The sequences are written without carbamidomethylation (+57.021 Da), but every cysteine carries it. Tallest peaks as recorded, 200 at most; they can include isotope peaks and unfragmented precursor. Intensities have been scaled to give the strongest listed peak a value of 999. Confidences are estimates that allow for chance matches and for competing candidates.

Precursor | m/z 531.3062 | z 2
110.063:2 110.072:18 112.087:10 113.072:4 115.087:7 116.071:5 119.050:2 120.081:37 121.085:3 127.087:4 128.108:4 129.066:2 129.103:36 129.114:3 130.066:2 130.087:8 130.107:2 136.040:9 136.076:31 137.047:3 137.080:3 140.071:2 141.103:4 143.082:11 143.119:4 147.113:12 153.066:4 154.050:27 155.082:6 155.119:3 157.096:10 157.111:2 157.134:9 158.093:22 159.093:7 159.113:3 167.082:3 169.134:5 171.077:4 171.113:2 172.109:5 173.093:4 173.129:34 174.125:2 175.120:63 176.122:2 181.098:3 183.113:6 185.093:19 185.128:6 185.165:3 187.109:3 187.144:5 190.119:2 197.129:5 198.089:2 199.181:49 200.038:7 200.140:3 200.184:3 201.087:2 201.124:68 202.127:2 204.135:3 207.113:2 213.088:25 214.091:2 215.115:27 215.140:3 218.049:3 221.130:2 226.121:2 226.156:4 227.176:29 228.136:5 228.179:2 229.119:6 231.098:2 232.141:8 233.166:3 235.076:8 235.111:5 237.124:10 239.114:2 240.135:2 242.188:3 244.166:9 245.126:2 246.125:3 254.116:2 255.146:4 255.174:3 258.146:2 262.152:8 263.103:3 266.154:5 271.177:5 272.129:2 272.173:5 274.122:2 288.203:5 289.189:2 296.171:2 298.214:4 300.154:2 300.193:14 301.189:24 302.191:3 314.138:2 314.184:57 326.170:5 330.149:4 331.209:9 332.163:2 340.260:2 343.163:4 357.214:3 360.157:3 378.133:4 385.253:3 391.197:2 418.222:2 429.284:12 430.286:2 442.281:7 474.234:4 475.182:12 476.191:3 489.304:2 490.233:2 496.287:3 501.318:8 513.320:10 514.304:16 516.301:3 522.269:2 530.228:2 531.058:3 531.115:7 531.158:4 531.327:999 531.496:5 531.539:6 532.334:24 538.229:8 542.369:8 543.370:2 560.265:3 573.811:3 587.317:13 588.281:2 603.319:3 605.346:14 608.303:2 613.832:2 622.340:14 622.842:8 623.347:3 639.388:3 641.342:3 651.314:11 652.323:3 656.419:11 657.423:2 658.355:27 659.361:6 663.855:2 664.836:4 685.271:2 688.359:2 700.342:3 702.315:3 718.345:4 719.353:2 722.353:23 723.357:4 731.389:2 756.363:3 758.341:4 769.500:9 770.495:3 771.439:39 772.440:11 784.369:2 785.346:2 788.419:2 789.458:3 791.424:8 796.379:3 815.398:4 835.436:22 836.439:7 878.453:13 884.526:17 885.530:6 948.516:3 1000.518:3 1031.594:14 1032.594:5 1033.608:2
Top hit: LLLALM(+15.99)ESR
Probability: 0.75
Other candidates: LLLAIM(+15.99)ESR 0.25
These differ only by I and L, which have the same mass.
Ions assigned (first sequence): y1+ (175.120); y2+ (262.152); y3+ (391.197); y4+ (538.229); y5+ (651.314); y6+ (722.353); y7+ (835.436); y7++ (418.222); y8+ (948.516); b2+ (227.176); b3+ (340.260); y1-NH3+ (158.093); y2-NH3+ (245.126); y4-CH4SO+ (474.234); y5-CH4SO+ (587.317); y6-CH4SO+ (658.355); y7-CH4SO+ (771.439); y8-CH4SO+ (884.526); a2+ (199.181); R-NH3 immonium (112.087); R immonium (129.114); y1+ isotope (176.122); a2+ isotope (200.184); b2+ isotope (228.179); y5+ isotope (652.323); y6-CH4SO+ isotope (659.361); y6+ isotope (723.357); y7-CH4SO+ isotope (772.440); y7+ isotope (836.439); y8-CH4SO+ isotope (885.530)

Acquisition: Sampled organism(s): Homo sapiens. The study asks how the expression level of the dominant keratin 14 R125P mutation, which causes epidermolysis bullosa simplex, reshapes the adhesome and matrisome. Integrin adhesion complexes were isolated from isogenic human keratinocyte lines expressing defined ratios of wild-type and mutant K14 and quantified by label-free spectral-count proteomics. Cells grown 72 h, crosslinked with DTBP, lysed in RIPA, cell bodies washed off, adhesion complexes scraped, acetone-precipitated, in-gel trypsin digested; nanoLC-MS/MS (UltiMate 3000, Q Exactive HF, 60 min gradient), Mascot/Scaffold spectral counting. Experimental condition: material: integrin adhesion complexes from keratinocytes; time: 72 h culture; extract: DTBP-crosslinked integrin adhesion complex isolation, in-gel trypsin digestion. The digest was prepared with trypsin. The instrument used was Q Exactive HF.